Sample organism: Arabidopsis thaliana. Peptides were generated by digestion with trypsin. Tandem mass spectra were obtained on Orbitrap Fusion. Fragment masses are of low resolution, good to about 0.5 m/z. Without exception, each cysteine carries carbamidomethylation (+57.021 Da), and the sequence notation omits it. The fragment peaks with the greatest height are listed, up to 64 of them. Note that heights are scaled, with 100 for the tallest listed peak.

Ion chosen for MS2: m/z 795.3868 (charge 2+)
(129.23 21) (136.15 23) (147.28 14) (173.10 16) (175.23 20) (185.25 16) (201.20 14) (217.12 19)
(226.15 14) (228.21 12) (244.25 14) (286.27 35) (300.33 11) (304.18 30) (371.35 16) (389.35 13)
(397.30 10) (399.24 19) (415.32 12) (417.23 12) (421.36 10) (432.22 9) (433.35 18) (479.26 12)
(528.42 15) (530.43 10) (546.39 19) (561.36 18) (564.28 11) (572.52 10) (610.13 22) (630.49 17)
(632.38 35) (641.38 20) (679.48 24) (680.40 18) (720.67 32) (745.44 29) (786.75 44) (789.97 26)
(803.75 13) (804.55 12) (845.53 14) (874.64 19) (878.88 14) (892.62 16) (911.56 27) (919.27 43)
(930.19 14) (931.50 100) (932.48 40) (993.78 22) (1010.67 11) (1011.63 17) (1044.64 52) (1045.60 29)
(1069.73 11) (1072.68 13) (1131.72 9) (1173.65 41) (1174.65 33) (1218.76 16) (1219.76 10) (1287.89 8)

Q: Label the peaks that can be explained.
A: 175.23 [y1+], 217.12 [b2+], 286.27 [b3-H2O+ or y2-H2O+], 304.18 [b3+ or y2+], 389.35 [a4+], 399.24 [b4-H2O+], 417.23 [b4+], 433.35 [y3+], 546.39 [b5+], 561.36 [y4+], 632.38 [y5+], 641.38 [b6-H2O+], 745.44 [y6+], 786.75 [prec-H2O++], 845.53 [b8+], 931.50 [y8+], 932.48 [y8+ iso1], 1011.63 [b10-H2O+], 1044.64 [y9+], 1045.60 [y9+ iso1], 1173.65 [y10+], 1174.65 [y10+ iso1]

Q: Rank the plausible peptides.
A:
1. TDSIELGEIAQEER, very strong